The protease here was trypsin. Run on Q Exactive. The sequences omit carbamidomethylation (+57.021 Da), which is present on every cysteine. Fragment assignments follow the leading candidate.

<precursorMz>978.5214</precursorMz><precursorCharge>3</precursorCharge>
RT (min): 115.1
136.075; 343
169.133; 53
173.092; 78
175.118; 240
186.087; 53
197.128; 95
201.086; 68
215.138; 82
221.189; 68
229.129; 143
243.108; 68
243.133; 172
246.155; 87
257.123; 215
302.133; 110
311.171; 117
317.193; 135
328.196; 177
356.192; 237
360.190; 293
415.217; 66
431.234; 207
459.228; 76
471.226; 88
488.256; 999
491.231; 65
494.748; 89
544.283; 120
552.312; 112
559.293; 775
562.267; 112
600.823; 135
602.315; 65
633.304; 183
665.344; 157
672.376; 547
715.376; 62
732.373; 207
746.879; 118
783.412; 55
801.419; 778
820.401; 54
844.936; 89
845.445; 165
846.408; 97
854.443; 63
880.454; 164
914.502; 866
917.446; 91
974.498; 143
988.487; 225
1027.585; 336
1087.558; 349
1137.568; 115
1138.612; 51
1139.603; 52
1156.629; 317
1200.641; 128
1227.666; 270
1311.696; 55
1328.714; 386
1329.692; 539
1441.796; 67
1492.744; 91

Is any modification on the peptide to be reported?
Modifications to report: none.

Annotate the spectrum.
[(175.118, "y1"), (246.155, "y2"), (317.193, "y3"), (431.234, "y4"), (488.256, "y5"), (559.293, "y6"), (672.376, "y7"), (801.419, "y8"), (914.502, "y9"), (1027.585, "y10"), (1156.629, "y11"), (1227.666, "y12"), (1328.714, "y13"), (1441.796, "y14"), (356.192, "b5"), (552.312, "b7"), (715.376, "b8"), (846.408, "b9"), (917.446, "b10"), (988.487, "b11"), (1087.558, "b12"), (1200.641, "b13"), (1329.692, "b14"), (1492.744, "b15"), (229.129, "y2-NH3"), (471.226, "y5-NH3"), (783.412, "y8-H2O"), (1138.612, "y11-H2O"), (1139.603, "y11-NH3"), (328.196, "a5"), (169.133, "int. PV-CO"), (173.092, "int. TA"), (186.087, "int. NA"), (197.128, "int. PV"), (201.086, "int. AE"), (215.138, "int. LT"), (243.108, "int. AGN"), (243.133, "int. LE"), (257.123, "int. NAA"), (302.133, "int. TAE"), (360.190, "int. PVY"), (415.217, "int. LTAE"), (491.231, "int. PVYM"), (562.267, "int. PVYMA"), (633.304, "int. PVYMAA"), (136.075, "imm Y")]

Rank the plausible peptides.
VGAGAPVYMAAVLEYLTAEILELAGNAAR [0.99]